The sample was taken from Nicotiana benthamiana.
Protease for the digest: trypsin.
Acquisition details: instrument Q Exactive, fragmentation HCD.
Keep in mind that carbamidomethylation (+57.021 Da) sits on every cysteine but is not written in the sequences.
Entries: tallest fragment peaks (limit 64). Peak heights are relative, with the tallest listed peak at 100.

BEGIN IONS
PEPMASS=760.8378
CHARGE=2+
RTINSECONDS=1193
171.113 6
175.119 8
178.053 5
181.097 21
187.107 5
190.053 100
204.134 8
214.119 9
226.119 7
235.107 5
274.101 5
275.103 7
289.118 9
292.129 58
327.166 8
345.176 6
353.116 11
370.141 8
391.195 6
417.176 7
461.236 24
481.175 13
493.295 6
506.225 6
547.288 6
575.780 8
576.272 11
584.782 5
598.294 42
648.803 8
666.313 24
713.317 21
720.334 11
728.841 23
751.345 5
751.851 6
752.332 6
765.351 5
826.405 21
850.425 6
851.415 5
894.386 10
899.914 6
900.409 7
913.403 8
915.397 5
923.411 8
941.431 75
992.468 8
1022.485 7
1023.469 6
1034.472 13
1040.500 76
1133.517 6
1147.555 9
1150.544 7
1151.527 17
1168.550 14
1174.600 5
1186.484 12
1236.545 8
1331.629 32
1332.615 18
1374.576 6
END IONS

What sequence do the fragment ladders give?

Precursor: m/z 760.8378; charge: 2+; neutral mass: 1519.661 Da.

In the y series, reading runs from the C-terminus and begins at water plus a proton (19.018):
y? 461.236: +442.218 = an unread stretch
y? 598.294: +137.058 = H
y? 713.317: +115.023 = D
y? 826.405: +113.088 = L/I
y? 941.431: +115.026 = D
y? 1040.500: +99.069 = V
y? 1168.550: +128.050 = Q
y? 1331.629: +163.079 = Y
Gap between the last y ion and the whole peptide (MH+): 189.04 = M(+15.99) with the terminal +42.01

b ions: N-terminus first, starting mass one proton (1.007):
b1 190.053: +189.046 = M(+15.99) with the terminal +42.01
b2 353.116: +163.063 = Y
b3 481.175: +128.059 = Q

From these steps alone: [Acetyl]-M[Oxidation]YQVDLDH[gap 442.218]. Each L may be isoleucine.

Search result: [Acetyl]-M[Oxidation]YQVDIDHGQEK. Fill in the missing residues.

442.218 Da is GQEK, whose residues add up to 442.218.
The whole peptide comes to 1519.661 Da, against 1519.661 measured.

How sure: 99%
Interpreted peaks:
* 190.053 = b1+
* 289.118 = b2-CH4SO+
* 292.129 = internal YQ
* 353.116 = b2+
* 391.195 = internal YQV
* 417.176 = b3-CH4SO+
* 461.236 = y4+
* 481.175 = b3+
* 506.225 = internal YQVD
* 575.780 = y10-H2O++
* 576.272 = y10-NH3++
* 584.782 = y10++
* 598.294 = y5+
* 666.313 = y11++
* 713.317 = y6+
* 728.841 = parent-CH4SO++
* 826.405 = y7+
* 941.431 = y8+
* 1022.485 = y9-H2O+
* 1023.469 = y9-NH3+
* 1040.500 = y9+
* 1150.544 = y10-H2O+
* 1151.527 = y10-NH3+
* 1168.550 = y10+
* 1331.629 = y11+